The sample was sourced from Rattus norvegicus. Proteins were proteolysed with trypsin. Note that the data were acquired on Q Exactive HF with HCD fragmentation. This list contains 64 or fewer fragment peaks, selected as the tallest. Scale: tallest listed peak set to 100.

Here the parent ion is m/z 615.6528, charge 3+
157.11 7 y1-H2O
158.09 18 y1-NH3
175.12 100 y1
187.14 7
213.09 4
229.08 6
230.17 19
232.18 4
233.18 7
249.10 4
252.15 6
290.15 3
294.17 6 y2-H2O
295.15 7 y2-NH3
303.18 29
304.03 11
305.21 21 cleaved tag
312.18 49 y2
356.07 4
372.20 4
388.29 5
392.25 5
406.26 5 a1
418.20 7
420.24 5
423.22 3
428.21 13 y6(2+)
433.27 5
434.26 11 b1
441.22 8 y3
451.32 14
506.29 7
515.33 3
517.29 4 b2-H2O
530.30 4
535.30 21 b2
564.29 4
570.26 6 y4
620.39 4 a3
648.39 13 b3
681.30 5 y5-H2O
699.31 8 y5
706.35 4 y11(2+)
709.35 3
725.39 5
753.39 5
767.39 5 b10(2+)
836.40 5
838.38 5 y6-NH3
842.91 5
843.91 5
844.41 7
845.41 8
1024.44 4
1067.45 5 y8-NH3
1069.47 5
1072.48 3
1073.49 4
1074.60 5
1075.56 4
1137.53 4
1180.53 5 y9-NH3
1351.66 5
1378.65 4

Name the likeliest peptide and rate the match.
(tmtpro)-ETILNDREEEHR (0.99)

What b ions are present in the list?
b1, b2, b3 and b10.

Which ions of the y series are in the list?
y1, y2, y3, y4, y5, y6 and y11.